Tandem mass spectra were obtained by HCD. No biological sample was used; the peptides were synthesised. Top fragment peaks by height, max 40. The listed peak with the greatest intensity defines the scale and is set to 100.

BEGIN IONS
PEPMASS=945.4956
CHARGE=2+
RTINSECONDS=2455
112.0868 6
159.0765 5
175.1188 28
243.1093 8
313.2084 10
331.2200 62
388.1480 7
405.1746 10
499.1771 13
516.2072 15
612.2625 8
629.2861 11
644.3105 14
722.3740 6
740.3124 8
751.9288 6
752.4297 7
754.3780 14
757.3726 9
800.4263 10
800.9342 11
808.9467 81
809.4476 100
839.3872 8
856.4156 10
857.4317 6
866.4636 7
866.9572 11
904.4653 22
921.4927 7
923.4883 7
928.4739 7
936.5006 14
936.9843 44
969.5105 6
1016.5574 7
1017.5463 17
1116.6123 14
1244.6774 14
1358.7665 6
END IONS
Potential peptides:
1. SADNQLQVIFITNDRR - 0.99
Formula: C80H132N26O27; Monoisotopic mass: 1888.9755 Da; Precursor error: +0.6 ppm; Share of listed intensity explained: 89%; Backbone bonds with an ion: 9 of 15; Precursor neutral mass: 1888.977 Da; Stretches of unproven order: S1-A2, Q7-V8, F10-D14
Annotation: 175.1188 (y1), 331.2200 (y2), 921.4927 (y7), 751.9288 (y12++), 808.9467 (y13++), 866.4636 (y14++), 159.0765 (b2), 388.1480 (b4), 516.2072 (b5), 629.2861 (b6), 856.4156 (b8), 969.5105 (b9), 313.2084 (y2-H2O), 644.3105 (y5-NH3), 904.4653 (y7-NH3), 1016.5574 (y8-H2O), 1017.5463 (y8-NH3), 1116.6123 (y9-NH3), 1244.6774 (y10-NH3), 800.4263 (y13-NH3++), 499.1771 (b5-NH3), 612.2625 (b6-NH3), 740.3124 (b7-NH3), 839.3872 (b8-NH3), 936.5006 (precursor-H2O++), 936.9843 (precursor-NH3++), 243.1093 (int(NQ)), 112.0868 (immonium R-NH3), 752.4297 (y12++ isotope), 800.9342 (y13-NH3++ isotope), 809.4476 (y13++ isotope)